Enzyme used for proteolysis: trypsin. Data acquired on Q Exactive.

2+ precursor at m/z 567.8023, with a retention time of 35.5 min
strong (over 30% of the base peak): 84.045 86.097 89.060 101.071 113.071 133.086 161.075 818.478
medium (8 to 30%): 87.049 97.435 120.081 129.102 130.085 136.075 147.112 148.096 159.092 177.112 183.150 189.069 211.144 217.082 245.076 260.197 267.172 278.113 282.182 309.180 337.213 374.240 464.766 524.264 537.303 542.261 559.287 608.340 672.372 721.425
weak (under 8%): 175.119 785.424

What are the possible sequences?
GMQPLAYNIK (high, 99%)

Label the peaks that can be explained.
84.045 is immonium Q-NH3, 86.097 is immonium L/I, 101.071 is immonium Q, 129.102 is y1-H2O, 130.085 is y1-NH3, 136.075 is immonium Y, 147.112 is y1, 161.075 is a2, 189.069 is b2, 260.197 is y2, 282.182 is int PLA, 374.240 is y3, 537.303 is y4, 559.287 is p-NH3 2+, 608.340 is y5, 672.372 is int PLAYNI, 721.425 is y6, 818.478 is y7